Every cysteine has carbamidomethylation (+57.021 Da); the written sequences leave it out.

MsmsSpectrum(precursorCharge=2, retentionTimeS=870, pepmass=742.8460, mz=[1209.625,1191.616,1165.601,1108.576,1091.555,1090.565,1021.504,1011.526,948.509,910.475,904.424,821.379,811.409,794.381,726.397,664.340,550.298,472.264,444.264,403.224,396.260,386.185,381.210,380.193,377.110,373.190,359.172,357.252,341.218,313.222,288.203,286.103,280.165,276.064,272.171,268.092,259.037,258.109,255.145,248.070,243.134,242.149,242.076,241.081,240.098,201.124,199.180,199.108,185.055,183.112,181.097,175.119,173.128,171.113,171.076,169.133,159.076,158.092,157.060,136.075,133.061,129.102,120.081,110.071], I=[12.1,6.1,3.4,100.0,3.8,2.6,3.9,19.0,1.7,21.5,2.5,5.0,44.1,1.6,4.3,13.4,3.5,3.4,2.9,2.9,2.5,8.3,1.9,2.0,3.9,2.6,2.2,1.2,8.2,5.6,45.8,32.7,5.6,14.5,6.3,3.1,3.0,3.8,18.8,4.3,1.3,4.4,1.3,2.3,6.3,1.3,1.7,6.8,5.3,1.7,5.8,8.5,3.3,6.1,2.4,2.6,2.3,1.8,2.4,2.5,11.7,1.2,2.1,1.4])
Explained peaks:
120.081,immonium F
158.092,y1-NH3
171.113,int(TP-CO)
173.128,int(TV-CO)
175.119,y1
181.097,int(TP-H2O)
183.112,int(TV-H2O)
199.108,int(TP)
201.124,int(TV)
248.070,a2
276.064,b2
288.203,y2
377.110,b3
550.298,y4
664.340,y5
794.381,y6-NH3
811.409,y6
910.475,y7
1011.526,y8
1090.565,y9-H2O
1091.555,y9-NH3
1108.576,y9
1191.616,y10-H2O
1209.625,y10
Proposed sequence: DCTPTVFNFDIR (0.99)
Cleavages seen: 9 of 11
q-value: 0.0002

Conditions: Sample conditions: material: cells. Enzymatic digestion was performed using trypsin. Instrument | Orbitrap Fusion Lumos.